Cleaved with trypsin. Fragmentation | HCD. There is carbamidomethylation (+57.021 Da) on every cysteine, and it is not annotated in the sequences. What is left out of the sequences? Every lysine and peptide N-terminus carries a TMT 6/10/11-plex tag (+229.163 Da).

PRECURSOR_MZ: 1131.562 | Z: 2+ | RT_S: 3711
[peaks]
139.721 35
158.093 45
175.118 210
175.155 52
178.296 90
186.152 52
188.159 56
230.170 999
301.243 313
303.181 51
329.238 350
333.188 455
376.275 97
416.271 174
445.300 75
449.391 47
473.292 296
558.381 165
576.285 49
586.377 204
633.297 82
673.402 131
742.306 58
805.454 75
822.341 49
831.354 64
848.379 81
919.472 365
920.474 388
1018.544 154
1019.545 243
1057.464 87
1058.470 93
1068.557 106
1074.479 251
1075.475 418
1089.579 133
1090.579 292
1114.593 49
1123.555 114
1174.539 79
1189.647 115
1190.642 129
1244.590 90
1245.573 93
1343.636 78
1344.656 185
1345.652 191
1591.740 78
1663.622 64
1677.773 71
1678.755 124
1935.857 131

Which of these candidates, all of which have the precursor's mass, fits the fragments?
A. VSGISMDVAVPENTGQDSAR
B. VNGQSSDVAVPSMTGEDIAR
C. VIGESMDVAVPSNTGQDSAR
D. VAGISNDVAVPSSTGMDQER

A, peptide VSGISMDVAVPENTGQDSAR.

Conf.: 0.99
Ion assignments: 158.093 (y1-NH3+), 175.118 (y1+), 230.170 (intact tag), 301.243 (a1+), 329.238 (b1+), 333.188 (y3+), 416.271 (b2+), 445.300 (a3+), 473.292 (b3+), 558.381 (a4+), 586.377 (b4+), 633.297 (y6+), 673.402 (b5+), 831.354 (y8-NH3+), 848.379 (y8+), 919.472 (b7+), 920.474 (b7+ isotope), 1018.544 (b8+), 1057.464 (y10-NH3+), 1058.470 (y10-NH3+ isotope), 1074.479 (y10+), 1089.579 (b9+), 1244.590 (y12+), 1343.636 (y13+)